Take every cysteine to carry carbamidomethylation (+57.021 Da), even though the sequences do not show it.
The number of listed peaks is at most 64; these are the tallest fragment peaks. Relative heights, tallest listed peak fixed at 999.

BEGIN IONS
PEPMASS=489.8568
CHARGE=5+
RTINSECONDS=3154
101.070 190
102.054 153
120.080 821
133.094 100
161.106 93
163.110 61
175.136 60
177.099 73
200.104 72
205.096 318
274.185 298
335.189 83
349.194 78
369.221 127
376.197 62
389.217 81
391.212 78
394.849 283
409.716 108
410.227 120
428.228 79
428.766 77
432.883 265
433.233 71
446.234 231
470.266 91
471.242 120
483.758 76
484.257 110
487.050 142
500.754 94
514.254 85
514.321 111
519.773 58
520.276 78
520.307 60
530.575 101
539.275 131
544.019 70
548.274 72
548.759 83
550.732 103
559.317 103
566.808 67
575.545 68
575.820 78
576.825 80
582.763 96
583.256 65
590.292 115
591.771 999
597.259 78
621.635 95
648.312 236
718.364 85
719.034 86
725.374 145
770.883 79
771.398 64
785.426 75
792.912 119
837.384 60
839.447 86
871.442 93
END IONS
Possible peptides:
1) FGAQLAHIQALISGIEAQLGDVR with a potassium ion in place of a proton (+37.956 Da); the site is not settled (40%)
Peak labels:
274.185,y(2)
389.217,y(3)
446.234,y(4)
559.317,y(5)
591.771,y(11)^2
648.312,y(12)^2
205.096,b(2)
725.374,b(7)
483.758,b(9)^2
575.820,b(11)^2
428.228,y(4)-H2O
335.189,y(6)-H2O^2
582.763,y(11)-H2O^2
583.256,y(11)-NH3^2
566.808,b(11)-H2O^2
871.442,b(17)-NH3^2
177.099,a(2)
200.104,int. AQ
101.070,immonium Q
120.080,immonium F

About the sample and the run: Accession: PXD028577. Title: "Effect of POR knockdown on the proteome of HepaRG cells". The analysed material came from Homo sapiens. Sample details: strain: HepaRG; material: differentiated HepaRG cells. The protease used was trypsin. Instrument: 6550 iFunnel Q-TOF LC/MS.